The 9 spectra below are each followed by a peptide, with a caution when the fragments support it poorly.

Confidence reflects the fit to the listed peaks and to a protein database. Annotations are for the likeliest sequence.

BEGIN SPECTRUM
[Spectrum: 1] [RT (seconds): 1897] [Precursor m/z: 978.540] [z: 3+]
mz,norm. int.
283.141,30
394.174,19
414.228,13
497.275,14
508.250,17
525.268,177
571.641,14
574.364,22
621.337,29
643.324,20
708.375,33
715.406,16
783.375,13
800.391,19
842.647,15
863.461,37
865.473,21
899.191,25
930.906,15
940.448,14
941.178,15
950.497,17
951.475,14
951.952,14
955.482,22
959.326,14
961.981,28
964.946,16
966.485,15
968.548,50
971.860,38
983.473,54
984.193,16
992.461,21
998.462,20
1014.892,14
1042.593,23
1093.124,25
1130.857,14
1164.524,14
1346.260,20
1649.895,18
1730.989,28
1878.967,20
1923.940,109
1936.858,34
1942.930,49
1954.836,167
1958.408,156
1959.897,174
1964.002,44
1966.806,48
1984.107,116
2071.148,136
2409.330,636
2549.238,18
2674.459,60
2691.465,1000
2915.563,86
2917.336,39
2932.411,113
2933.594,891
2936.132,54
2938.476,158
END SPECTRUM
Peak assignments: 283.141 = int PGQ, 497.275 = a5, 508.250 = b5-NH3, 525.268 = b5, 621.337 = int PGQPQL, 715.406 = y12^2+, 863.461 = b8, 865.473 = y24^3+, 950.497 = b9, 1042.593 = y9, 1346.260 = y25^2+, 1730.989 = y15, 1984.107 = y18, 2071.148 = y19, 2409.330 = y22, 2674.459 = y25-NH3, 2691.465 = y25, 2933.594 = precursor
Match: LEPGQPQLSPGVSTIHLHPQFPVVVEK (0.90)
PTMs: none
Calculated mass: 2932.5811 Da
Intensity explained: 63%
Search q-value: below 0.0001

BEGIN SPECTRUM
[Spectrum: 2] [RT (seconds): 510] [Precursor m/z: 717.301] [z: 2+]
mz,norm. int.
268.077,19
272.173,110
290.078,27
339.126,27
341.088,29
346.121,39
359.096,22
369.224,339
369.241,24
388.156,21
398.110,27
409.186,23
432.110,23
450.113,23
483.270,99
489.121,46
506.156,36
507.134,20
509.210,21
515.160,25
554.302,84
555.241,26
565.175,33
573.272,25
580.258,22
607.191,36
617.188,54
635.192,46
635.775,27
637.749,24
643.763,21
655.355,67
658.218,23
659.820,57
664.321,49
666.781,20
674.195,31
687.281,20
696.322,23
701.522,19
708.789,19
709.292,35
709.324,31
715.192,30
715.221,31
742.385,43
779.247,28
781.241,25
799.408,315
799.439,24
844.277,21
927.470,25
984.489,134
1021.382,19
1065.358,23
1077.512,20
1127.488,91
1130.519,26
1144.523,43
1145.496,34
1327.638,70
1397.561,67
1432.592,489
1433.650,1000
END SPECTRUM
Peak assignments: 272.173 = y2, 290.078 = b2, 346.121 = int C(cam)GQ, 369.224 = y3, 450.113 = b3, 483.270 = y4, 489.121 = b4-H2O, 507.134 = b4, 554.302 = y5, 617.188 = b5-H2O, 635.192 = b5, 643.763 = y12-H2O^2+, 655.355 = y6, 674.195 = b6-H2O, 708.789 = precursor-NH3^2+, 742.385 = y7, 779.247 = b7, 799.408 = y8, 927.470 = y9, 984.489 = y10, 1127.488 = y11-NH3, 1144.523 = y11
Match: EC(cam)C(cam)GQGSTANPPR (0.99)
PTMs: carbamidomethylation on C2 and carbamidomethylation on C3
Calculated mass: 1432.5823 Da
Intensity explained: 39%
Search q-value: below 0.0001

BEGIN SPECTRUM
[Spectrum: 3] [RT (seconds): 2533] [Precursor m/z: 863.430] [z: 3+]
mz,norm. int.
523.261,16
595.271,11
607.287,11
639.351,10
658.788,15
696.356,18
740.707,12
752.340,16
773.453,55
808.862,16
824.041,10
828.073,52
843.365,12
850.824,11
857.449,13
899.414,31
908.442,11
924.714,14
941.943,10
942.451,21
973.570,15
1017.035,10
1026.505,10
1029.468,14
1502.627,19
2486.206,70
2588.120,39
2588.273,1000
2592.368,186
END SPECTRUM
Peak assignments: 658.788 = b15^2+, 773.453 = y7, 843.365 = b19-NH3^2+, 899.414 = b20-H2O^2+, 973.570 = y9, 1502.627 = b17, 2588.273 = precursor
Match: (pyro)-QGAAGHGGGSSLSHEDALSLLEGLVSR (0.60); alternatively other (0.40)

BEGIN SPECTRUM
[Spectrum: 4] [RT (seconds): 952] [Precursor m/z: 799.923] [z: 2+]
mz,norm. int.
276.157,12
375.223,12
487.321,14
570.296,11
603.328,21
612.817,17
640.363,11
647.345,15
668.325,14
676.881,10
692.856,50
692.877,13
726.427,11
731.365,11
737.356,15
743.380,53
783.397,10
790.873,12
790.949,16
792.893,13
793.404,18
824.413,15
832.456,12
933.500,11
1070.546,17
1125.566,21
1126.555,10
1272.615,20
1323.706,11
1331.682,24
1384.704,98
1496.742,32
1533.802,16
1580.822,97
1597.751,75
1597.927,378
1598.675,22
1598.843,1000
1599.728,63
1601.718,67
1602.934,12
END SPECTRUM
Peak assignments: 276.157 = y2, 375.223 = y3, 570.296 = y11-H2O^2+, 603.328 = y5, 612.817 = b12^2+, 692.856 = y13^2+, 743.380 = y14^2+, 832.456 = y8, 933.500 = y9, 1070.546 = y10, 1125.566 = b11, 1323.706 = b13, 1384.704 = y13, 1598.843 = precursor
Match: ITINSHTTAGEVVEK (0.90)
PTMs: none
Calculated mass: 1597.8312 Da
Intensity explained: 57%
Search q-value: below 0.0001

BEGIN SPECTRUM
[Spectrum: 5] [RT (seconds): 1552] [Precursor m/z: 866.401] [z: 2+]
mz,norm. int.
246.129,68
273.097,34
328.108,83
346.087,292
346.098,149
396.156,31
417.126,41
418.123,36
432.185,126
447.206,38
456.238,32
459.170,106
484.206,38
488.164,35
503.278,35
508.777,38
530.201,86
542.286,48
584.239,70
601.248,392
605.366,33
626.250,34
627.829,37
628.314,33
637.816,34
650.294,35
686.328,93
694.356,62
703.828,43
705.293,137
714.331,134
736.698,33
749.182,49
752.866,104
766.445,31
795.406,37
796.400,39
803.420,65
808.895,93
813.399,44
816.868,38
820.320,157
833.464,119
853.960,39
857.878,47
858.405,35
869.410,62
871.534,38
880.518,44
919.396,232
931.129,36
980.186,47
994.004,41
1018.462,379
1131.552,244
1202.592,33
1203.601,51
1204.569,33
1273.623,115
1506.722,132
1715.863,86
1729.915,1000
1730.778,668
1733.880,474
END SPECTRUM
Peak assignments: 601.248 = y4, 705.293 = b5, 714.331 = y5, 795.406 = y6-H2O, 813.399 = y6, 820.320 = b6, 857.878 = precursor-NH3^2+, 919.396 = b7, 1018.462 = b8, 1131.552 = b9
Match: LEM(ox)WEDVVIC(cam)HER (0.90)
PTMs: oxidation on M3 and carbamidomethylation on C10
Calculated mass: 1730.7756 Da
Intensity explained: 25%
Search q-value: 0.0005

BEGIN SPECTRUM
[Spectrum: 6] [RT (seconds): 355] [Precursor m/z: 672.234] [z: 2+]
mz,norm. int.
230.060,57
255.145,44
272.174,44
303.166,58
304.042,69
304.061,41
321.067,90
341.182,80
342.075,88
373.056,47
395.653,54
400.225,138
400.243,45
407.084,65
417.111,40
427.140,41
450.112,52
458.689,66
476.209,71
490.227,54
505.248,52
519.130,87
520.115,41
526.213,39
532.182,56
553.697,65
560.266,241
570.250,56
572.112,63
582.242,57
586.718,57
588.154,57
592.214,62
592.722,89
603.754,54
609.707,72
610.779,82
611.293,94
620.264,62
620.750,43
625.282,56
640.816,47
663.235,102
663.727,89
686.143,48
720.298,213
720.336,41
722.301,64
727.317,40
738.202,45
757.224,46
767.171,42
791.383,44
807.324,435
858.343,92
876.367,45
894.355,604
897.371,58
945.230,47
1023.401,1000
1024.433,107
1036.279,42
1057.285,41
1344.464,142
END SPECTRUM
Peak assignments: 255.145 = y2-NH3, 272.174 = y2, 321.067 = b2, 395.653 = y6-NH3^2+, 400.225 = y3, 450.112 = b3, 519.130 = b4-H2O, 560.266 = y4, 592.214 = y9^2+, 663.235 = precursor-H2O^2+, 663.727 = precursor-NH3^2+, 720.298 = y5, 807.324 = y6, 894.355 = y7, 1023.401 = y8
Match: C(cam)C(cam)ESSC(cam)C(cam)QPR (0.99)
PTMs: carbamidomethylation on C1, carbamidomethylation on C2, carbamidomethylation on C6 and carbamidomethylation on C7
Calculated mass: 1342.4523 Da
Intensity explained: 53%
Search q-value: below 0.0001

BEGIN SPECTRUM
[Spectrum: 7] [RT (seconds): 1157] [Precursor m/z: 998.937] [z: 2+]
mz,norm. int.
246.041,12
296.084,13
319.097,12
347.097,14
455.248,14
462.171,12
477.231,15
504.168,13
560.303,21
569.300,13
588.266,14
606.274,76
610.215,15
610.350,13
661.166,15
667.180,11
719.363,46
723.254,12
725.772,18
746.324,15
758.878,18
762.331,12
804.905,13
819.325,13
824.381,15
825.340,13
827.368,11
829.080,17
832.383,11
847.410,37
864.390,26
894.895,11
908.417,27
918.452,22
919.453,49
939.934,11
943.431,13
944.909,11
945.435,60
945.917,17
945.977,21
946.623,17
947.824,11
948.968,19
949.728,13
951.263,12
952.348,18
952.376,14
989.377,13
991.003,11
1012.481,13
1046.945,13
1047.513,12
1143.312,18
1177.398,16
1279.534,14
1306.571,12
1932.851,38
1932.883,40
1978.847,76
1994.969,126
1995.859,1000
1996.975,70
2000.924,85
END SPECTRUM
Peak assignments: 462.171 = b4, 477.231 = y4, 588.266 = y5-H2O, 606.274 = y5, 719.363 = y6, 723.254 = b6, 832.383 = y14^2+, 847.410 = y7, 918.452 = y8
Match: DM(ox)AQM(ox)NDLQAQIEESNK (0.90)
PTMs: oxidation on M2 and oxidation on M5
Calculated mass: 1995.8514 Da
Intensity explained: 10%
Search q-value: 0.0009

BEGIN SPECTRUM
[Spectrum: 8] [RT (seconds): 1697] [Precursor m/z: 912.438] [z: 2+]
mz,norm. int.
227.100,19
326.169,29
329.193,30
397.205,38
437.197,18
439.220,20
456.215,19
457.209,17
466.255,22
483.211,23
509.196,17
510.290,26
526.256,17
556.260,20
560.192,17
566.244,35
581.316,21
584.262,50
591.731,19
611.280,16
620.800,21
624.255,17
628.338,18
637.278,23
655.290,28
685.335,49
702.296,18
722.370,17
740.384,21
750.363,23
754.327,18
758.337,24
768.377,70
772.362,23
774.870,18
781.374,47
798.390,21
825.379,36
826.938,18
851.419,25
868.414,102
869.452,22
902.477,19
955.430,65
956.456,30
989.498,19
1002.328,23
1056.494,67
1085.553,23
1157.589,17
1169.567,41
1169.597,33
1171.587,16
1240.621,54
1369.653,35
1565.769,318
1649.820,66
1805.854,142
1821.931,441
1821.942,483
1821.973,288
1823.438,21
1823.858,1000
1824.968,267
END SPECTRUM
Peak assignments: 326.169 = int EPV, 329.193 = y3, 397.205 = int PVEA, 437.197 = b4-H2O, 466.255 = y4, 510.290 = int PVEAL, 556.260 = a5, 566.244 = b5-H2O, 584.262 = b5, 620.800 = y11^2+, 637.278 = b6-H2O, 655.290 = b6, 685.335 = y12^2+, 740.384 = a7, 750.363 = b7-H2O, 768.377 = b7, 774.870 = y14-NH3^2+, 781.374 = y6, 825.379 = b15^2+, 851.419 = b8-H2O, 868.414 = y7, 955.430 = y8, 956.456 = b9, 1056.494 = y9, 1169.567 = y10, 1240.621 = y11, 1369.653 = y12, 1565.769 = y14, 1823.858 = precursor
Match: EEPVEALTSSWEHGPR (0.99)
PTMs: none
Calculated mass: 1822.8486 Da
Intensity explained: 51%
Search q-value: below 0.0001

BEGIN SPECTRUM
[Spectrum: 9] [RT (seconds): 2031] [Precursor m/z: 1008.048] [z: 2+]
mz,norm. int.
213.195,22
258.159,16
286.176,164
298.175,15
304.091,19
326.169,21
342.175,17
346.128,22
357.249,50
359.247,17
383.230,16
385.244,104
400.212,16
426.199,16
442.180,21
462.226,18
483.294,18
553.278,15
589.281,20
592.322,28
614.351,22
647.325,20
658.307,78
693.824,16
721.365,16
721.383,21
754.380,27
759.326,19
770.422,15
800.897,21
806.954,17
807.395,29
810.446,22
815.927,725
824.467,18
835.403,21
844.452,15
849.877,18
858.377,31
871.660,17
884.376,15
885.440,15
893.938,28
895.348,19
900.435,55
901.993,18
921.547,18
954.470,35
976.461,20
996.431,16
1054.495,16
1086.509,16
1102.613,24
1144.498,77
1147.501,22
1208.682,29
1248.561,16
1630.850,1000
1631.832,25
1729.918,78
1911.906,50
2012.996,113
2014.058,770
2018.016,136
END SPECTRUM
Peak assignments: 286.176 = b3, 357.249 = a4, 385.244 = b4, 426.199 = int PPGSS, 807.395 = y7, 815.927 = y16^2+, 1208.682 = b13, 1630.850 = y16, 1729.918 = y17
Match: TLAVPPGSSIATLSQLC(cam)ATK (0.90)
PTMs: carbamidomethylation on C17
Calculated mass: 2014.0769 Da
Intensity explained: 50%
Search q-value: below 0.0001

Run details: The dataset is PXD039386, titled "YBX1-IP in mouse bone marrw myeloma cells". The sample was prepared from Mus musculus. The proteins were cleaved with trypsin. Fragmentation was carried out by CID, with Q Exactive HF as the instrument.